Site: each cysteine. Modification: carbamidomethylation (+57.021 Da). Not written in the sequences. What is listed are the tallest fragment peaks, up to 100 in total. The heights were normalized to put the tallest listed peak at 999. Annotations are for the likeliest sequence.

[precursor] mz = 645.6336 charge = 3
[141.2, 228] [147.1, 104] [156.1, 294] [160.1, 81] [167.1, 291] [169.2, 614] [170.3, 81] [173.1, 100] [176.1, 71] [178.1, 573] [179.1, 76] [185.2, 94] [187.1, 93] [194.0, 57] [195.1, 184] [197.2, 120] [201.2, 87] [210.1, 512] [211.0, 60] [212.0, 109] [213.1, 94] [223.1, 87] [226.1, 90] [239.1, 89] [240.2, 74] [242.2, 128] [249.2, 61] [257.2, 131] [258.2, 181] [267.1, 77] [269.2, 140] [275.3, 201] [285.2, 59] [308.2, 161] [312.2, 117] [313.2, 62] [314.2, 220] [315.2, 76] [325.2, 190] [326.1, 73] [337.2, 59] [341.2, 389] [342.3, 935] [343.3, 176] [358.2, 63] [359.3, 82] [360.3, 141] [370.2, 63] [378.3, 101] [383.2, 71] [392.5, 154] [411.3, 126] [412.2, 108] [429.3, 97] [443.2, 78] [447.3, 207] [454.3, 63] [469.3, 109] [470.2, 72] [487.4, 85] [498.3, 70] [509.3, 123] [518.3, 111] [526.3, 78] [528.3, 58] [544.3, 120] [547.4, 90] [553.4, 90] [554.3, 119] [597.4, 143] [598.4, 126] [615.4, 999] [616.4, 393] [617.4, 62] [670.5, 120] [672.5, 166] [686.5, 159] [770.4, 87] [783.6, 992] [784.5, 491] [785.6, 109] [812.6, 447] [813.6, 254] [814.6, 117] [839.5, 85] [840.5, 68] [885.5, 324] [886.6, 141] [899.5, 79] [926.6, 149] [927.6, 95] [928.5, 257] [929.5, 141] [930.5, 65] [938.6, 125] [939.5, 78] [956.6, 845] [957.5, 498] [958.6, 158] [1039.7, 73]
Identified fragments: no assignments
Top hit: no reliable match
Observed mass: 1933.879 Da

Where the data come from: Enzyme: trypsin. Dissociation method: HCD. Fragment tolerance: 0.5 m/z.